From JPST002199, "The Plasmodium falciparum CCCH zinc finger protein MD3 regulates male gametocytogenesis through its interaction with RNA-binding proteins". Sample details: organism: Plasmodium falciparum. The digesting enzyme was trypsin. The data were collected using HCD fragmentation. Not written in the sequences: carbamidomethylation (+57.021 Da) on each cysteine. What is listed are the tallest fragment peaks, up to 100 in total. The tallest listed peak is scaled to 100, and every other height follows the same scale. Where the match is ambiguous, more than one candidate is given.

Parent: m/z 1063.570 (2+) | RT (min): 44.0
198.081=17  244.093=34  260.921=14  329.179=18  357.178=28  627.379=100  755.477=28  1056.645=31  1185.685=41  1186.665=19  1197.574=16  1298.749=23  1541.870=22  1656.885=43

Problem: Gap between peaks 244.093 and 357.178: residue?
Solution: The distance between the peaks is 113.085, which fits the residue mass of leucine or isoleucine (L/I), 113.084.

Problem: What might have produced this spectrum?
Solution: AGDLLDENLESTLKPLLER
Est. probability: 99%

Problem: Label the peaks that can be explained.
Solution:
244.093 → b3
357.178 → b4
627.379 → y5
755.477 → y6
1056.645 → y9
1185.685 → y10
1541.870 → y13
1656.885 → y14